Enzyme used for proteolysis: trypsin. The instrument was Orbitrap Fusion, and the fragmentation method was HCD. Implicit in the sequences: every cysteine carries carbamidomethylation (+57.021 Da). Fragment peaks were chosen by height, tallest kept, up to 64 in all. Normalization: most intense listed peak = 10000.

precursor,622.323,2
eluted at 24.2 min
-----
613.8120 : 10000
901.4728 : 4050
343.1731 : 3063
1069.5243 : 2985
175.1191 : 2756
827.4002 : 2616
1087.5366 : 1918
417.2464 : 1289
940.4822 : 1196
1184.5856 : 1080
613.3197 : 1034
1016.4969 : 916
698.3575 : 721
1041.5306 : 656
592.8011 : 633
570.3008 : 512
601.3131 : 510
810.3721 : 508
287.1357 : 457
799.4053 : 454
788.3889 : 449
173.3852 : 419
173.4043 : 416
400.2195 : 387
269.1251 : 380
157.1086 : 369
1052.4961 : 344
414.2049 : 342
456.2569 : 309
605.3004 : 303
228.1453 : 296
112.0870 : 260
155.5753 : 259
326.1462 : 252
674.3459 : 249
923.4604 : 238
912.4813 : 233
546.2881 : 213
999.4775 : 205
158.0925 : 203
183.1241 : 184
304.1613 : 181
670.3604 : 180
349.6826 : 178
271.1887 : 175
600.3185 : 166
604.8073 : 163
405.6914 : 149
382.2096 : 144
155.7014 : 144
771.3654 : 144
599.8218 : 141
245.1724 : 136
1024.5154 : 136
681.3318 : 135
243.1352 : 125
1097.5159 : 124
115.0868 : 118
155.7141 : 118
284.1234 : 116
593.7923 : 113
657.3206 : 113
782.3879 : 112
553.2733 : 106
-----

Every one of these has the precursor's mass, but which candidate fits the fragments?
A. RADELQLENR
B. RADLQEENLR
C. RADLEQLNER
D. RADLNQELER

It is D, RADLNQELER. A count of matched b and y ions gives 7 for A, 9 for B, 11 for C and 19 for D.

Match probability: 99%
What each peak is: 112.0870 = immonium R-NH3, 157.1086 = y1-H2O, 158.0925 = y1-NH3, 175.1191 = y1, 228.1453 = b2, 243.1352 = EL internal, 287.1357 = y2-NH3, 304.1613 = y2, 326.1462 = b3-NH3, 343.1731 = b3, 349.6826 = b6 2+, 400.2195 = y3-NH3, 405.6914 = b7-NH3 2+, 414.2049 = b7 2+, 417.2464 = y3, 456.2569 = b4, 546.2881 = y4, 553.2733 = b5-NH3, 570.3008 = b5, 613.3197 = parent-H2O 2+, 613.8120 = parent-NH3 2+, 657.3206 = y5-NH3, 670.3604 = a6, 674.3459 = y5, 681.3318 = b6-NH3, 698.3575 = b6, 771.3654 = y6-NH3, 788.3889 = y6, 799.4053 = a7, 810.3721 = b7-NH3, 827.4002 = b7, 901.4728 = y7, 923.4604 = b8-NH3, 940.4822 = b8, 999.4775 = y8-NH3, 1016.4969 = y8, 1041.5306 = a9, 1052.4961 = b9-NH3, 1069.5243 = b9, 1087.5366 = y9